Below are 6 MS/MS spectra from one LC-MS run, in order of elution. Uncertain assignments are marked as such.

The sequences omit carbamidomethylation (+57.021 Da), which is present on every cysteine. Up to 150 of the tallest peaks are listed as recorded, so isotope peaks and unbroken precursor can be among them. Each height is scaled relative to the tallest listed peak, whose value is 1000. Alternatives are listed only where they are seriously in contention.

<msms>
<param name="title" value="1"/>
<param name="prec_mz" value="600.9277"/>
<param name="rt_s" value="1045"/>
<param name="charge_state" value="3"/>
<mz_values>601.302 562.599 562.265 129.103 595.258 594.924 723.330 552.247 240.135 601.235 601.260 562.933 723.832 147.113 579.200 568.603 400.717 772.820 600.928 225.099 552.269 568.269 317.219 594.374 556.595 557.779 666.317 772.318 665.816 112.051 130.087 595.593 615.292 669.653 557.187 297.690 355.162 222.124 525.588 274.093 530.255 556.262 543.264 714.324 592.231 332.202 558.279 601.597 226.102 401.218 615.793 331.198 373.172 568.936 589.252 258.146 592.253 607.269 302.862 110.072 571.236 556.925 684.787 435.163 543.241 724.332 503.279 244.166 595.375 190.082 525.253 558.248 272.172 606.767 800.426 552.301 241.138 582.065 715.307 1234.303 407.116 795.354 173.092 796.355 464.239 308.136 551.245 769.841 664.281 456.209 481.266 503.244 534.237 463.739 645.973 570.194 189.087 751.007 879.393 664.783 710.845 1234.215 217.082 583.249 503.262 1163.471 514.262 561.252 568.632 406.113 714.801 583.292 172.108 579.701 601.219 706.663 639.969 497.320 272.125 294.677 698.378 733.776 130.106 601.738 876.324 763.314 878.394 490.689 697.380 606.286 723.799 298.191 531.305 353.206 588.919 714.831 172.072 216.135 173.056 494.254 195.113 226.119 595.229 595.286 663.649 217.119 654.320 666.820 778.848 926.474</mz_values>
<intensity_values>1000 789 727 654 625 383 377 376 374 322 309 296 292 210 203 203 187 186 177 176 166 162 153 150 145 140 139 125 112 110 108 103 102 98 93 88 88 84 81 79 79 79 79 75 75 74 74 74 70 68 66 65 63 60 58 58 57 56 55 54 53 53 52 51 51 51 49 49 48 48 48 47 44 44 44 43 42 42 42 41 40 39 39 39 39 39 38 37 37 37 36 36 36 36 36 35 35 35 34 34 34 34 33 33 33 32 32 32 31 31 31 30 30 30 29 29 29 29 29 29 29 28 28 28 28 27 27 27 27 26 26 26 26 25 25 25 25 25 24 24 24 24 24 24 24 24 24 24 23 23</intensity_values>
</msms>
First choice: EKDTDSTGS[Phospho]PDRDGIK - 0.95
Error: +2.1 ppm
Assignments: 147.113 = y1 | 317.219 = y3 | 294.677 = y5 2+ | 800.426 = y7 | 400.717 = y7 2+ | 606.767 = y11 2+ | 664.281 = y12 2+ | 714.801 = y13 2+ | 772.318 = y14 2+ | 258.146 = b2 | 373.172 = b3 | 589.252 = b5 | 129.103 = y1-H2O | 130.087 = y1-NH3 | 926.474 = y9-H3PO4 | 463.739 = y9-H3PO4 2+ | 514.262 = y10-H3PO4 2+ | 557.779 = y11-H3PO4 2+ | 615.292 = y12-H3PO4 2+ | 665.816 = y13-H3PO4 2+ | 723.330 = y14-H3PO4 2+ | 763.314 = y14-H2O 2+ | 240.135 = b2-H2O | 355.162 = b3-H2O | 456.209 = b4-H2O | 571.236 = b5-H2O | 733.776 = b13-H2O 2+ | 778.848 = b15-H3PO4 2+ | 561.252 = a5 | 568.269 = parent-H3PO4 3+ | 594.924 = parent-H2O 3+ | 600.928 = parent 3+ | 654.320 = PDRDGI internal | 130.106 = y1-H2O iso1 | 241.138 = b2-H2O iso1 | 401.218 = y7 2+ iso1 | 464.239 = y9-H3PO4 2+ iso1 | 558.279 = y11-H3PO4 2+ iso1 | 568.603 = parent-H3PO4 3+ iso1 | 568.936 = parent-H3PO4 3+ iso2 | 595.258 = parent-H2O 3+ iso1 | 595.593 = parent-H2O 3+ iso2 | 601.260 = parent 3+ iso1 | 601.597 = parent 3+ iso2 | 607.269 = y11 2+ iso1 | 615.793 = y12-H3PO4 2+ iso1 | 664.783 = y12 2+ iso1 | 666.317 = y13-H3PO4 2+ iso1 | 666.820 = y13-H3PO4 2+ iso2 | 715.307 = y13 2+ iso1 | 723.832 = y14-H3PO4 2+ iso1 | 724.332 = y14-H3PO4 2+ iso2 | 772.820 = y14 2+ iso1

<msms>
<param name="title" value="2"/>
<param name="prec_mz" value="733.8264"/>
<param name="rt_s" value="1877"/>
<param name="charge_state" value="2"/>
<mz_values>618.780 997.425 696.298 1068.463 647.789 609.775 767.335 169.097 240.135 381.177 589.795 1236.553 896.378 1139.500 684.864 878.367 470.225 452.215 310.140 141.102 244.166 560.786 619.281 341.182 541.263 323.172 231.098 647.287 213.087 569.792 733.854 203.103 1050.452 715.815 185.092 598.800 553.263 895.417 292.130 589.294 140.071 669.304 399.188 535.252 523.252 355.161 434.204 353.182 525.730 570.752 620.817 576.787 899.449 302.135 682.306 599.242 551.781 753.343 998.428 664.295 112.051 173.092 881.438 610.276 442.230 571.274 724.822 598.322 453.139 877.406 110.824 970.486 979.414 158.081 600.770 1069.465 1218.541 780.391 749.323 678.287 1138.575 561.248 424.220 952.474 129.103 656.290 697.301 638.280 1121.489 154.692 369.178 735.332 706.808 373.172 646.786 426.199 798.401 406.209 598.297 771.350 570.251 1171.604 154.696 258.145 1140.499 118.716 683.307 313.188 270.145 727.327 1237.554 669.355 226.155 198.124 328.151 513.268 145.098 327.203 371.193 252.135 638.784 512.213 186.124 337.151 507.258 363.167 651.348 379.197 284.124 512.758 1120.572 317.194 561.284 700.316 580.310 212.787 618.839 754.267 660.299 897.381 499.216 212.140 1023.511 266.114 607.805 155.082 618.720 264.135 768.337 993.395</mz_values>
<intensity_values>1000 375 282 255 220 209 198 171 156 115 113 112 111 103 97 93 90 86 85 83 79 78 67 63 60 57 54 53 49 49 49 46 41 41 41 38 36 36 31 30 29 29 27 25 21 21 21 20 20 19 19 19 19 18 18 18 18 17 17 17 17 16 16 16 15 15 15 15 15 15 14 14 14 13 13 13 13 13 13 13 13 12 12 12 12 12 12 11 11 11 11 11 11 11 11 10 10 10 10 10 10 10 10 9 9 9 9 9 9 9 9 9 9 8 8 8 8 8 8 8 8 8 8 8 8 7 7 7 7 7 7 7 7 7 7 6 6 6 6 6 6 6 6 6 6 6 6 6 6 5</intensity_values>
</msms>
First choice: ETPAATEAPSST[Phospho]PK - 0.55 / ETPAATEAPSS[Phospho]TPK - 0.25 / ETPAATEAPS[Phospho]STPK - 0.15
The fragments leave the site open.
Assignments, assuming the first: 244.166 = y2 | 512.213 = y4 | 599.242 = y5 | 696.298 = y6 | 767.335 = y7 | 896.378 = y8 | 997.425 = y9 | 499.216 = y9 2+ | 1068.463 = y10 | 1139.500 = y11 | 570.251 = y11 2+ | 1236.553 = y12 | 618.780 = y12 2+ | 669.304 = y13 2+ | 231.098 = b2 | 328.151 = b3 | 399.188 = b4 | 470.225 = b5 | 571.274 = b6 | 700.316 = b7 | 771.350 = b8 | 129.103 = y1-H2O | 226.155 = y2-H2O | 327.203 = y3-H3PO4 | 598.322 = y6-H3PO4 | 678.287 = y6-H2O | 669.355 = y7-H3PO4 | 749.323 = y7-H2O | 798.401 = y8-H3PO4 | 878.367 = y8-H2O | 899.449 = y9-H3PO4 | 979.414 = y9-H2O | 970.486 = y10-H3PO4 | 1050.452 = y10-H2O | 525.730 = y10-H2O 2+ | 1121.489 = y11-H2O | 561.248 = y11-H2O 2+ | 1138.575 = y12-H3PO4 | 1218.541 = y12-H2O | 569.792 = y12-H3PO4 2+ | 609.775 = y12-H2O 2+ | 660.299 = y13-H2O 2+ | 213.087 = b2-H2O | 310.140 = b3-H2O | 381.177 = b4-H2O | 452.215 = b5-H2O | 553.263 = b6-H2O | 682.306 = b7-H2O | 753.343 = b8-H2O | 203.103 = a2 | 371.193 = a4 | 442.230 = a5 | 724.822 = parent-H2O 2+ | 141.102 = PA-CO internal | 145.098 = AT-CO internal | 155.082 = AT-H2O internal | 169.097 = PA internal | 173.092 = AT internal | 185.092 = PS internal | 240.135 = PAA internal | 252.135 = TPA-H2O internal | 270.145 = TPA internal | 284.124 = ATE-H2O internal | 302.135 = ATE internal | 341.182 = TPAA internal | 373.172 = AATE internal | 453.139 = PSST[Phospho] internal | 541.263 = PAATEA internal | 610.276 = y12-H2O 2+ iso1 | 619.281 = y12 2+ iso1 | 683.307 = b7-H2O iso1 | 697.301 = y6 iso1 | 768.337 = y7 iso1 | 897.381 = y8 iso1 | 998.428 = y9 iso1 | 1069.465 = y10 iso1 | 1140.499 = y11 iso1 | 1237.554 = y12 iso1

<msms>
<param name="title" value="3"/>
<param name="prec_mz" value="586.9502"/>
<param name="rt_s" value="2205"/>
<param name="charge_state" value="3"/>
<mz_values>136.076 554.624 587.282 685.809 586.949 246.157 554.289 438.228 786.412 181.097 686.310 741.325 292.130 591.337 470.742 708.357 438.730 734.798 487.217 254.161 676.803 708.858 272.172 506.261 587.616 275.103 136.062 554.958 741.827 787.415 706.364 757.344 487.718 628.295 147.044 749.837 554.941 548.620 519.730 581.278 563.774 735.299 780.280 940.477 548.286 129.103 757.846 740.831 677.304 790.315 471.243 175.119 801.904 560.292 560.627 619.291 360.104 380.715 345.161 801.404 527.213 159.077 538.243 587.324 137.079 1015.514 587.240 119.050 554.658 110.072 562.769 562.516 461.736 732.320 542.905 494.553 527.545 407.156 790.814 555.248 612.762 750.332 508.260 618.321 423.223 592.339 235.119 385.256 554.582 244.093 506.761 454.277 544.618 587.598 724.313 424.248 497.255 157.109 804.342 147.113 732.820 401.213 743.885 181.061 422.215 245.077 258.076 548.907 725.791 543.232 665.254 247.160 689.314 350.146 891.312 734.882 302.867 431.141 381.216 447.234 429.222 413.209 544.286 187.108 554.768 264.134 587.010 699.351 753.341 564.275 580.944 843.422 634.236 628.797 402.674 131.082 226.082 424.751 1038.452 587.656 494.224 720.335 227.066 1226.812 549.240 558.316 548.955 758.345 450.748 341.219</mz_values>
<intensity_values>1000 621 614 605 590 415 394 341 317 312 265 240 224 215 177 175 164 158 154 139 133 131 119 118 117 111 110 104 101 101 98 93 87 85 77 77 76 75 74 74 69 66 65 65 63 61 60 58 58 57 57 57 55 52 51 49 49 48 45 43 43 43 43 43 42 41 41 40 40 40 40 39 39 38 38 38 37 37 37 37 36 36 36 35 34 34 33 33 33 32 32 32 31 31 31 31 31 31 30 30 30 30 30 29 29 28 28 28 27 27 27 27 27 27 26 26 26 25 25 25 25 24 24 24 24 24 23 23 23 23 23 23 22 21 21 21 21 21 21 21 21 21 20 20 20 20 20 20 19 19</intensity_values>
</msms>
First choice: RPPRPSS[Phospho]DPAGSLDAR - 0.55 / RPPRPS[Phospho]SDPAGSLDAR - 0.35
The fragments leave the site open.
Assignments, assuming the first: 175.119 = y1 | 246.157 = y2 | 181.097 = y3 2+ | 618.321 = y6 | 786.412 = y8 | 753.341 = y14 2+ | 254.161 = b2 | 487.217 = b8 2+ | 757.344 = b14 2+ | 157.109 = y1-H2O | 380.715 = b7-H3PO4 2+ | 438.228 = b8-H3PO4 2+ | 708.357 = b14-H3PO4 2+ | 554.289 = parent-H3PO4 3+ | 580.944 = parent-H2O 3+ | 581.278 = parent-NH3 3+ | 586.949 = parent 3+ | 247.160 = y2 iso1 | 381.216 = b7-H3PO4 2+ iso1 | 438.730 = b8-H3PO4 2+ iso1 | 487.718 = b8 2+ iso1 | 554.624 = parent-H3PO4 3+ iso1 | 587.282 = parent 3+ iso1 | 587.616 = parent 3+ iso2 | 708.858 = b14-H3PO4 2+ iso1 | 757.846 = b14 2+ iso1 | 758.345 = b14 2+ iso2 | 787.415 = y8 iso1

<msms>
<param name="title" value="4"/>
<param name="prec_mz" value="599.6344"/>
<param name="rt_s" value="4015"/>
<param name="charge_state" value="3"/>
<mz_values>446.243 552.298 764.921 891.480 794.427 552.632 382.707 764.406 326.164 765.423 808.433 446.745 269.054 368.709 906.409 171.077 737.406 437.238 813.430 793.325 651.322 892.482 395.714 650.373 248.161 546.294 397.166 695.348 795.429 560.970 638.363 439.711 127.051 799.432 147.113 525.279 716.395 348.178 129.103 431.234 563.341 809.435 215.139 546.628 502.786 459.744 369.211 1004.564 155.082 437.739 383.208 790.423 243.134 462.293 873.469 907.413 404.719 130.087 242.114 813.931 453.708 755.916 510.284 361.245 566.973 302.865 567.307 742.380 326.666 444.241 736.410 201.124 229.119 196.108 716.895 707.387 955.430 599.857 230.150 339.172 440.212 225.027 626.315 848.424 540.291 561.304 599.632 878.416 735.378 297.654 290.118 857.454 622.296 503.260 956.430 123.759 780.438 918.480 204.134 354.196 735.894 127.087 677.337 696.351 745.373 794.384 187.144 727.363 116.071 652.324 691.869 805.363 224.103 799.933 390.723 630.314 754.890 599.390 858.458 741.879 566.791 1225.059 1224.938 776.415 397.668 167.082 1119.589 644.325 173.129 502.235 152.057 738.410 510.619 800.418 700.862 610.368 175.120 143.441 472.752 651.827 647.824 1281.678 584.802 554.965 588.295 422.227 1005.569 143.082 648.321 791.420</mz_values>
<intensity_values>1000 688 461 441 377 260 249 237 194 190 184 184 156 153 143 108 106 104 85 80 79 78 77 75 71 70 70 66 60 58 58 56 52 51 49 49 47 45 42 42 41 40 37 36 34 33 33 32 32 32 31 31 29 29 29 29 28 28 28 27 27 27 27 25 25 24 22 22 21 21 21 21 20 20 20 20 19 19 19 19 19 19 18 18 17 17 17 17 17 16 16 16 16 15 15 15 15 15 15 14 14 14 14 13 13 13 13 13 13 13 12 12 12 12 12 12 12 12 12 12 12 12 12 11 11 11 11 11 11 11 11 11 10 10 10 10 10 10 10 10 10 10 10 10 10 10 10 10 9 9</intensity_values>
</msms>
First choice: TS[Phospho]PGRVDLPGSSTTLTK - 0.99
Error: +5.4 ppm
Assignments: 147.113 = y1 | 248.161 = y2 | 361.245 = y3 | 462.293 = y4 | 563.341 = y5 | 650.373 = y6 | 737.406 = y7 | 794.427 = y8 | 891.480 = y9 | 446.243 = y9 2+ | 1004.564 = y10 | 502.786 = y10 2+ | 1119.589 = y11 | 716.395 = y14 2+ | 764.921 = y15 2+ | 510.284 = y15 3+ | 848.424 = y16 2+ | 269.054 = b2 | 290.118 = b5 2+ | 793.325 = b7 | 397.166 = b7 2+ | 906.409 = b8 | 453.708 = b8 2+ | 502.235 = b9 2+ | 129.103 = y1-H2O | 130.087 = y1-NH3 | 230.150 = y2-H2O | 116.071 = y2-NH3 2+ | 776.415 = y8-H2O | 873.469 = y9-H2O | 437.238 = y9-H2O 2+ | 707.387 = y14-H2O 2+ | 755.916 = y15-H2O 2+ | 799.432 = y16-H3PO4 2+ | 171.077 = b2-H3PO4 | 695.348 = b7-H3PO4 | 348.178 = b7-H3PO4 2+ | 808.433 = b8-H3PO4 | 404.719 = b8-H3PO4 2+ | 525.279 = b11-H3PO4 2+ | 878.416 = a8 | 566.973 = parent-H3PO4 3+ | 599.632 = parent 3+ | 127.087 = PG-CO internal | 155.082 = PG internal | 187.144 = TL-CO internal | 201.124 = DL-CO internal | 215.139 = TL internal | 224.103 = PGS-H2O internal | 229.119 = DL internal | 242.114 = PGS internal | 638.363 = PGRVDL internal | 397.668 = b7 2+ iso1 | 437.739 = y9-H2O 2+ iso1 | 446.745 = y9 2+ iso1 | 510.619 = y15 3+ iso1 | 567.307 = parent-H3PO4 3+ iso1 | 696.351 = b7-H3PO4 iso1 | 716.895 = y14 2+ iso1 | 738.410 = y7 iso1 | 765.423 = y15 2+ iso1 | 795.429 = y8 iso1 | 799.933 = y16-H3PO4 2+ iso1 | 809.435 = b8-H3PO4 iso1 | 892.482 = y9 iso1 | 907.413 = b8 iso1 | 1005.569 = y10 iso1

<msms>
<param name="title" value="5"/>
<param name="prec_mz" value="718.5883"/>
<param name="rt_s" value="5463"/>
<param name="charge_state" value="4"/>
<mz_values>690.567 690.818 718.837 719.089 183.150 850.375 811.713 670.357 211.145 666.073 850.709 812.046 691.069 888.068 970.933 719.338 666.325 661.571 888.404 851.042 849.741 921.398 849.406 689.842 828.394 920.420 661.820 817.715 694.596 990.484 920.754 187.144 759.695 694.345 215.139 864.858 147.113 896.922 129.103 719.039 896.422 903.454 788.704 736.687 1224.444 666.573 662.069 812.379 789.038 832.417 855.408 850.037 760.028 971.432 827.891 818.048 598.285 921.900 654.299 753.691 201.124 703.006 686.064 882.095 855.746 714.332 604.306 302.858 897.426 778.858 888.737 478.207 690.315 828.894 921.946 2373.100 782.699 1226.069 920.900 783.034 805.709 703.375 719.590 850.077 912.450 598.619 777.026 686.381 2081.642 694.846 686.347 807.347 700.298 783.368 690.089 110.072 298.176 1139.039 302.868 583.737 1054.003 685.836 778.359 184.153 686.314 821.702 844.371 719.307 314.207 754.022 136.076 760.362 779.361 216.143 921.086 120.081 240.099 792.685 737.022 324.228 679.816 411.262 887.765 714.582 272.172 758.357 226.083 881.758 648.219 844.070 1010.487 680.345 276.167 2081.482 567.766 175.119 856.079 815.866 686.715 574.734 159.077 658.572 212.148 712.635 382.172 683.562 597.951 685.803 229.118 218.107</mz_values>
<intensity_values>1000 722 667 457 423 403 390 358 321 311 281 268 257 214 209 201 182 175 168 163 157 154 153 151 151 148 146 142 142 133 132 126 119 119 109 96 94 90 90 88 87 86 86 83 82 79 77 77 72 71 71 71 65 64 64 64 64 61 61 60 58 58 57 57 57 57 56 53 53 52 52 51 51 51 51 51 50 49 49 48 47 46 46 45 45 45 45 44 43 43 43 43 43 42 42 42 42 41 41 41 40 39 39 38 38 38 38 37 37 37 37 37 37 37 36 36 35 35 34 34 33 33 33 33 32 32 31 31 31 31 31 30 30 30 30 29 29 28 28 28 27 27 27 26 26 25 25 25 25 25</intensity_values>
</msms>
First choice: LPISS[Phospho]STSNLHVDREQDVITCYEK - 0.30 / LPISSSTS[Phospho]NLHVDREQDVITCYEK - 0.25 / LPISSS[Phospho]TSNLHVDREQDVITCYEK - 0.25 / LPISSST[Phospho]SNLHVDREQDVITCYEK - 0.10
The fragments leave the site open.
Assignments, assuming the first: 147.113 = y1 | 700.298 = y5 | 912.450 = y7 | 778.359 = y12 2+ | 827.891 = y13 2+ | 896.422 = y14 2+ | 597.951 = y14 3+ | 850.037 = y21 3+ | 690.315 = y23 4+ | 211.145 = b2 | 324.228 = b3 | 411.262 = b4 | 811.713 = b21 3+ | 129.103 = y1-H2O | 183.150 = a2 | 714.332 = parent-NH3 4+ | 298.176 = PIS internal | 314.207 = VIT internal | 110.072 = imm(H) | 136.076 = imm(Y) | 184.153 = a2 iso1 | 212.148 = b2 iso1 | 714.582 = parent-NH3 4+ iso1 | 778.858 = y12 2+ iso1 | 779.361 = y12 2+ iso2 | 812.046 = b21 3+ iso1 | 812.379 = b21 3+ iso2 | 896.922 = y14 2+ iso1 | 897.426 = y14 2+ iso2

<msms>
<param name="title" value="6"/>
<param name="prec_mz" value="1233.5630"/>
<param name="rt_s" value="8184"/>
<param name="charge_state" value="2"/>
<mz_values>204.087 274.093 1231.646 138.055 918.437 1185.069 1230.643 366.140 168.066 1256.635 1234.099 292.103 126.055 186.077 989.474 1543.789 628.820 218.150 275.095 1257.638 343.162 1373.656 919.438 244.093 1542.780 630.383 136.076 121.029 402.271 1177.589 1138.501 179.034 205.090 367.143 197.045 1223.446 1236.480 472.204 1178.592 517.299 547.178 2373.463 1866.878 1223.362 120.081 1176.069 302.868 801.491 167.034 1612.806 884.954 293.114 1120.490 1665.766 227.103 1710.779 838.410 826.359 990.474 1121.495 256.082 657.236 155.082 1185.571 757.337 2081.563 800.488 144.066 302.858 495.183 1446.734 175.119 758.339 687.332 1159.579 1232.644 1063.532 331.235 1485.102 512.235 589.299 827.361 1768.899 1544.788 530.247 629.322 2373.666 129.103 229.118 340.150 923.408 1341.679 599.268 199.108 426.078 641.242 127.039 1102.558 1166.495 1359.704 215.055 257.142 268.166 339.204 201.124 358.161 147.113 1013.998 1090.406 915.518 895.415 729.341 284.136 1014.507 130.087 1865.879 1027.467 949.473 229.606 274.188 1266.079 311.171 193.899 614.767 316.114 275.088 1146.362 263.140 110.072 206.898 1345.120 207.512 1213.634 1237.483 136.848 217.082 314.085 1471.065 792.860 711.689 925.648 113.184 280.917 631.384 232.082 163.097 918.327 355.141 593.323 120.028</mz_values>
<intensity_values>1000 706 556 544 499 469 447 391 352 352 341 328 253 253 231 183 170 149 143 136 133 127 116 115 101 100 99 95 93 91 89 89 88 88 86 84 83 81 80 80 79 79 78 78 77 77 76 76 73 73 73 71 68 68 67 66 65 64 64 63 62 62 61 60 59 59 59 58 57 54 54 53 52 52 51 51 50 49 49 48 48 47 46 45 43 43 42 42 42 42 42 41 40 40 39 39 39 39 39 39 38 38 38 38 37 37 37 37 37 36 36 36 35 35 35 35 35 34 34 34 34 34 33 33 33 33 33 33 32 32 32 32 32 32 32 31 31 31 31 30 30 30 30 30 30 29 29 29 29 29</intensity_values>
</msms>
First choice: NEVEEGVS[Phospho]PSQPSMDGILDAIAK - 0.99
Error: +3.3 ppm
Assignments: 147.113 = y1 | 218.150 = y2 | 331.235 = y3 | 402.271 = y4 | 517.299 = y5 | 630.383 = y6 | 800.488 = y8 | 915.518 = y9 | 1230.643 = y12 | 1542.780 = y15 | 1865.879 = y18 | 244.093 = b2 | 343.162 = b3 | 472.204 = b4 | 757.337 = b7 | 1236.480 = b11 | 129.103 = y1-H2O | 130.087 = y1-NH3 | 201.124 = y2-NH3 | 1341.679 = y13-NH3 | 641.242 = b6-NH3 | 826.359 = b8-H3PO4 | 923.408 = b9-H3PO4 | 1090.406 = b10-H2O | 1138.501 = b11-H3PO4 | 729.341 = a7 | 631.384 = y6 iso1 | 758.339 = b7 iso1 | 827.361 = b8-H3PO4 iso1 | 1231.646 = y12 iso1 | 1232.644 = y12 iso2 | 1237.483 = b11 iso1 | 1543.789 = y15 iso1 | 1544.788 = y15 iso2

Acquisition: The sample is from Homo sapiens. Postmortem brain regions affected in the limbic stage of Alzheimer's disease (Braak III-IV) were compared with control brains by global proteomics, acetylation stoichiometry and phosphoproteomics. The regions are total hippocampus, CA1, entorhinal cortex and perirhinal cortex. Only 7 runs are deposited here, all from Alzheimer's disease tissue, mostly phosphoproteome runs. Sample conditions: material: brain tissue, entorhinal cortex; clinical group: Alzheimer's disease (Braak stage III-IV); extract: Fe(III)-IMAC phosphopeptide enrichment. Digestion was done with trypsin. The fragmentation method was HCD, and the measurements were made on Q Exactive HF.